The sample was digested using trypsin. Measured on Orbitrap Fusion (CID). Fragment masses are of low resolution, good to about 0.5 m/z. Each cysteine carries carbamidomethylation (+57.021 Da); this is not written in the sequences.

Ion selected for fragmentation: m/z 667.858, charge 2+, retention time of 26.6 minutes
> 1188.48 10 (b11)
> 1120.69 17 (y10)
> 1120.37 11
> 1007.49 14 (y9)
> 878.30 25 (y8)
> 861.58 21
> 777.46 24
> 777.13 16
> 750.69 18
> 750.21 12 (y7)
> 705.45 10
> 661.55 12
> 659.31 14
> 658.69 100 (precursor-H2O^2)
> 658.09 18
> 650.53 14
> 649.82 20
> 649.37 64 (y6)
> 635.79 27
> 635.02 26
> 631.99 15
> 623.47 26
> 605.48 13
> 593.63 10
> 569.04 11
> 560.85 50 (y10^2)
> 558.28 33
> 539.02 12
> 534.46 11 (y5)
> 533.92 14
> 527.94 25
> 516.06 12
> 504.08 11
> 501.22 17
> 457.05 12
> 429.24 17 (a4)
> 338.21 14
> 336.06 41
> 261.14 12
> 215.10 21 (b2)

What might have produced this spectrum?
TLLEQTDKTSAK, almost certain